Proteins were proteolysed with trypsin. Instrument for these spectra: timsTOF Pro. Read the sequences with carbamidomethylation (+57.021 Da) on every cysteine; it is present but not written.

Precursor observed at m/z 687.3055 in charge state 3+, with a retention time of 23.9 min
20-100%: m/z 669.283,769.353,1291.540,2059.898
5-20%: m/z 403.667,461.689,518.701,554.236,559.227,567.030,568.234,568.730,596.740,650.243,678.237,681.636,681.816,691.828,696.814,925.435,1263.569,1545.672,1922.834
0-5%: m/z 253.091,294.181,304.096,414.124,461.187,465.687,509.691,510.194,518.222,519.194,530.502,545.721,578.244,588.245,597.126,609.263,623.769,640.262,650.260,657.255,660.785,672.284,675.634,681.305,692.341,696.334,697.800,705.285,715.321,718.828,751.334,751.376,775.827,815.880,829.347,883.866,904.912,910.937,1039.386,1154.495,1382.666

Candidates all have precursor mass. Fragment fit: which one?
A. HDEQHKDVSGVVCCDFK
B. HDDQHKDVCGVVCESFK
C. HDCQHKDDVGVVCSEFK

(C)

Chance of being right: 99%
Fragment matches: 294.181 [y2 +FK], 769.353 [y6], 925.435 [y8 +GV], 1382.666 [y12], 691.828 [y12^2], 1922.834 [y16], 253.091 [b2 +HD], 678.237 [b5 +CQH], 403.667 [b6^2 +K], 461.187 [b7^2 +D], 518.701 [b8^2 +D], 568.234 [b9^2 +V], 596.740 [b10^2 +G], 1291.540 [b11 +V], 775.827 [b13^2 +VC], 883.866 [b15^2 +SE], 751.334 [y6-18], 815.880 [y14-17^2], 509.691 [b8-18^2], 510.194 [b8-17^2], 559.227 [b9-18^2], 650.243 [a5], 681.305 [precursor-18^3], 681.636 [precursor-17^3], 2059.898 [precursor], 568.730 [b9^2 13C]